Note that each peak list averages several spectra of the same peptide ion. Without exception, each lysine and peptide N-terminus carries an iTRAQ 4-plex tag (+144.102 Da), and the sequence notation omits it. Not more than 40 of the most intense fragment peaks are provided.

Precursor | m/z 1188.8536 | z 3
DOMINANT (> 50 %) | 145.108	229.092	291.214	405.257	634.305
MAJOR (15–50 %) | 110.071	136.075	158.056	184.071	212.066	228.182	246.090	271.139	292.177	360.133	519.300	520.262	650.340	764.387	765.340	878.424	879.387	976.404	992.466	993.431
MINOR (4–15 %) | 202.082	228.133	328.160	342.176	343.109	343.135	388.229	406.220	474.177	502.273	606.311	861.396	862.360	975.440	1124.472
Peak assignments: y1 at 291.214, y2 at 405.257, y3 at 519.300, y4 at 650.340, y5 at 764.387, y6 at 878.424, y7 at 992.466, b1 at 292.177, b2 at 406.220, b3 at 520.262, b4 at 634.305, b5 at 765.340, b6 at 879.387, b7 at 993.431, b8 at 1124.472, y2-NH3 at 388.229, y3-NH3 at 502.273, b6-NH3 at 862.360, b7-NH3 at 976.404, a4 at 606.311, int. NS-H2O at 184.071, int. NS at 202.082, int. NI at 228.133, int. NN at 229.092, int. NM at 246.090, int. NNV at 328.160, int. NNI at 342.176, int. NNN at 343.135, int. NNM at 360.133, int. NNNM at 474.177, imm Y at 136.075, intact tag at 145.108
Likeliest peptide: FNNNMNNMNNINNVNNMNSGYNNNMNNK, very strong
PTMs: only the fixed ones; Calculated mass: 3563.5391 Da

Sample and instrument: In terms of species, the sample is from Plasmodium falciparum. The technique used to fragment the peptides was HCD.